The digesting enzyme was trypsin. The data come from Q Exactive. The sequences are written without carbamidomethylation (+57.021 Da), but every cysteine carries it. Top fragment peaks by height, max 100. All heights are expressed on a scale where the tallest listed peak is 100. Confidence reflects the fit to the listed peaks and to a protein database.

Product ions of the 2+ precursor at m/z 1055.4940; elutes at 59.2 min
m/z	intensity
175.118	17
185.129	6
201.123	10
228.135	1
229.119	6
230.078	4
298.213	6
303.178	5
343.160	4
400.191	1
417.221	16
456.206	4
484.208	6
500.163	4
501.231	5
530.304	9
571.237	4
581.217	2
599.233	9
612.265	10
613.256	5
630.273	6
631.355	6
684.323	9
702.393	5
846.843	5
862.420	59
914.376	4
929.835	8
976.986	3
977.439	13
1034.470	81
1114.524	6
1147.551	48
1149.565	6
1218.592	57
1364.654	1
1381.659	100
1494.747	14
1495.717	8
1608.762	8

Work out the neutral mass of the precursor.
2108.973 Da, found by subtracting 1.00728 from the m/z and multiplying the difference by 2.

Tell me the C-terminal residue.
That is arginine (R).

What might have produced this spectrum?
1. VEGTDNIYALGDCATINQR (secure)

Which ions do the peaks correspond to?
y1 at 175.118; y2 at 303.178; y3 at 417.221; y4 at 530.304; y5 at 631.355; y6 at 702.393; y7 at 862.420; y8 at 977.439; y9 at 1034.470; y10 at 1147.551; y11 at 1218.592; y12 at 1381.659; y13 at 1494.747; y14 at 1608.762; b2 at 229.119; y3-NH3 at 400.191; b5-H2O at 484.208; b6-NH3 at 599.233; a2 at 201.123; int AL at 185.129; int NI at 228.135; int DN at 230.078; int DNI at 343.160